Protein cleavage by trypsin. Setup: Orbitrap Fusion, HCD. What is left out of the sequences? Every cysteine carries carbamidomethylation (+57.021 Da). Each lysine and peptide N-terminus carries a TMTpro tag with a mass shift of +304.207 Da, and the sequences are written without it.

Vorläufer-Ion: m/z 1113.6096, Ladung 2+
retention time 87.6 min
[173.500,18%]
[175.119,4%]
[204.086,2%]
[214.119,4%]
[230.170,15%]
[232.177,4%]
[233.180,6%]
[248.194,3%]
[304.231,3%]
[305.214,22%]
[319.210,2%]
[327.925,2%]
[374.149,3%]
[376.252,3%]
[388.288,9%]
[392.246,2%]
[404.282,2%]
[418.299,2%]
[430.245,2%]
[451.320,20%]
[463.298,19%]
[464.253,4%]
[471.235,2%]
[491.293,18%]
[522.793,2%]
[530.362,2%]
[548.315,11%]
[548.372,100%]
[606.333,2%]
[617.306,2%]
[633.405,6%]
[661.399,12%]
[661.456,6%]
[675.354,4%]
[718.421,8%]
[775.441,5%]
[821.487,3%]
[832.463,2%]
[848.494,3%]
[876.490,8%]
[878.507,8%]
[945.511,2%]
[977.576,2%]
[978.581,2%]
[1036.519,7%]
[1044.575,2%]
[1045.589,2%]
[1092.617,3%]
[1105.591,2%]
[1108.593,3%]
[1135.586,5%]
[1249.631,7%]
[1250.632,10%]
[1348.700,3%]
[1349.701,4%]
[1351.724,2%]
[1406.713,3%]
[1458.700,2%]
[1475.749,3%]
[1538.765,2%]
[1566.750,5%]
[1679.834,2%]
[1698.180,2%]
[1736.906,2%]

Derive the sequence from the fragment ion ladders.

The precursor has m/z 1113.6096 and charge 2+, which gives a neutral mass of 2225.205 Da.

Stepping through the y ions from the C-terminus, beginning from water plus a proton (19.018):
y1 451.320: +432.302 = K(+304.21)
y2 548.372: +97.052 = P
y3 661.456: +113.084 = L/I
y4 821.487: +160.031 = C(+57.02)
y5 878.507: +57.020 = G
y6 977.576: +99.069 = V
What remains between the final y ion and the whole peptide (MH+)? 1248.64 = residues left unassigned

b-ion series, N-terminus onward, starting at 1.007 (a proton):
b1 491.293: +490.286 = W with the terminal +304.21
b2 548.315: +57.022 = G
b3 661.399: +113.084 = L/I
b4 718.421: +57.022 = G
b5 775.441: +57.020 = G
b6 876.490: +101.049 = T
b7 1036.519: +160.029 = C(+57.02)
b8 1135.586: +99.067 = V
b9 1249.631: +114.045 = N
b10 1348.700: +99.069 = V

It matches WGLGGTCVNVGCIPK, which is 2225.195 Da by calculation. Telling L from I takes more than these masses.

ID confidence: high
Labelled peaks: int(VN) 214.119; tag ion 305.214; int(CVN) 374.149; y1 451.320; a1 463.298; b1 491.293; y2-H2O 530.362; b2 548.315; y2 548.372; a3 633.405; b3 661.399; y3 661.456; b4 718.421; b5 775.441; y4 821.487; a6 848.494; b6 876.490; y5 878.507; y6 977.576; y6 isotope 978.581; b7 1036.519; b8 1135.586; b9 1249.631; b9 isotope 1250.632; b10 1348.700; b10 isotope 1349.701